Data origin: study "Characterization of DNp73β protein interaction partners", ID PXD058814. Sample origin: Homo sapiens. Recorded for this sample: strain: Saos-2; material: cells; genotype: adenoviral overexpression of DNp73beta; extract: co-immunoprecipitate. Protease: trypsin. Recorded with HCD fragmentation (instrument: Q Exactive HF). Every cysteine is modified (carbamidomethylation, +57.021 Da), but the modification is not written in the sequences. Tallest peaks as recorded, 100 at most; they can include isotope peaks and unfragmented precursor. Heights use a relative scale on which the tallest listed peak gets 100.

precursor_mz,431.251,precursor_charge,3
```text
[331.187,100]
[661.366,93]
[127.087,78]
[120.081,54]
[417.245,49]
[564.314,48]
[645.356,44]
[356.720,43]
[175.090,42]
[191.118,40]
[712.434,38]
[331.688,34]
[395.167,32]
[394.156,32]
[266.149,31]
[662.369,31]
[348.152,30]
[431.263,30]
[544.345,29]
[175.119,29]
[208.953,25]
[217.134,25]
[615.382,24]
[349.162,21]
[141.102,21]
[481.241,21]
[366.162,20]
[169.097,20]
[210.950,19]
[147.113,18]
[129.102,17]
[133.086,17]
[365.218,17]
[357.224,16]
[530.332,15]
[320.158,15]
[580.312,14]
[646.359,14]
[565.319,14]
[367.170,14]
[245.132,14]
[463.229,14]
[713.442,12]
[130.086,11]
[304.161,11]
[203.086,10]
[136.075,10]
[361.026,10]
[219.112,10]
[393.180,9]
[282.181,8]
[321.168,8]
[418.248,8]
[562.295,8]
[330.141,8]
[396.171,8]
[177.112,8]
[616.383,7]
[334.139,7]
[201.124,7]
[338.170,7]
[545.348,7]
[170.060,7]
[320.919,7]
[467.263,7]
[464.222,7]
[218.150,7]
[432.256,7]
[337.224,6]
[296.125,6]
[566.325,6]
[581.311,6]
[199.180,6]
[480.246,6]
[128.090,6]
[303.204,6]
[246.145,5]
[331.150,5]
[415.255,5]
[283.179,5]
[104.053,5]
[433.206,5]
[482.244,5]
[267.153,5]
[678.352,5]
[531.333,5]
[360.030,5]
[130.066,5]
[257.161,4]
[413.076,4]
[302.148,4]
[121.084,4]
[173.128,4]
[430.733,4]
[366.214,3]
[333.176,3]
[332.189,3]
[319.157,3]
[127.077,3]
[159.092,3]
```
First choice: QSPPAVPALGAGVK
P(correct): 0.99
Intensity explained: 19% | Backbone bonds with an ion: 6 of 13 | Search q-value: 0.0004 | Species: Homo sapiens | Neutral mass: 1290.731 Da | Residues the ladder does not order: Q1-A5, L9-A11, G12-V13
Ions assigned: 147.113 y1, 303.204 y3, 544.345 y6, 615.382 y7, 712.434 y8, 356.720 y8^2, 481.241 b5, 580.312 b6, 129.102 y1-H2O, 130.086 y1-NH3, 296.125 b3-NH3, 393.180 b4-NH3, 463.229 b5-H2O, 562.295 b6-H2O, 357.224 y8^2 iso1, 482.244 b5 iso1, 545.348 y6 iso1, 581.311 b6 iso1, 616.383 y7 iso1, 713.442 y8 iso1